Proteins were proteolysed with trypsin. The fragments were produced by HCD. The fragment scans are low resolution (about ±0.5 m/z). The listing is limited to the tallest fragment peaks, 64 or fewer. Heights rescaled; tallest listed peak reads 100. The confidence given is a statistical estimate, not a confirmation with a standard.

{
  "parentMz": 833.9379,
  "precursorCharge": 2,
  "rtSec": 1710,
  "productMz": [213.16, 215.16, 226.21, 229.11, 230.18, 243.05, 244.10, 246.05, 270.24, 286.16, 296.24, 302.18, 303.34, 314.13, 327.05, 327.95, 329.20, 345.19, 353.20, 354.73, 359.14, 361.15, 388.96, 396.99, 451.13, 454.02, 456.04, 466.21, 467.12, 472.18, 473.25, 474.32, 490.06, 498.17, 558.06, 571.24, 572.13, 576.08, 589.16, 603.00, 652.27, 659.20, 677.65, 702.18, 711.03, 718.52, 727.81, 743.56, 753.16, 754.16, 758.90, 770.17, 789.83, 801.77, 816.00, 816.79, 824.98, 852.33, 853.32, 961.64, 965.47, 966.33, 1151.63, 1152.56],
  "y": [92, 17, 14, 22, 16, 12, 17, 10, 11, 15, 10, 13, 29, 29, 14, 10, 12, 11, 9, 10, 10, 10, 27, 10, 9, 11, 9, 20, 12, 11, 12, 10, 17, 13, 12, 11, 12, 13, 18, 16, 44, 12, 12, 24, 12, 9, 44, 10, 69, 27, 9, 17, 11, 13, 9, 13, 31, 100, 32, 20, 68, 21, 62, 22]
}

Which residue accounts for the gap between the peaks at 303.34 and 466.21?
Gap 162.87: tyrosine (Y), residue mass 163.06.

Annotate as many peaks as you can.
y2 +KR 303.34
y3 +Y 466.21
y5 +GE 652.27
y6 +T 753.16
y7 +V 852.33
y8 +I 965.47
y10 +GE 1151.63
y13^2 +TSD 727.81
b2 +VI 213.16
b3 +T 314.13
b7 702.18
b3-H2O 296.24
b5-H2O 498.17
a3 or y2-NH3 286.16
p-H2O^2 824.98
y6 M+1 754.16
y7 M+1 853.32
y8 M+1 966.33
y10 M+1 1152.56

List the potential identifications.
VITSDGEIVTGEYKR
Confidence: 0.99

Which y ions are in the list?
y2, y3, y5, y6, y7, y8, y10 and y13.

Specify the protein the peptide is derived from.
Rifampicin phosphotransferase (rph, O34309), residues 743 to 757.

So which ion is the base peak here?
You are looking at y7 at m/z 852.33, which corresponds to the last 7 residues (VTGEYKR), charge 1+.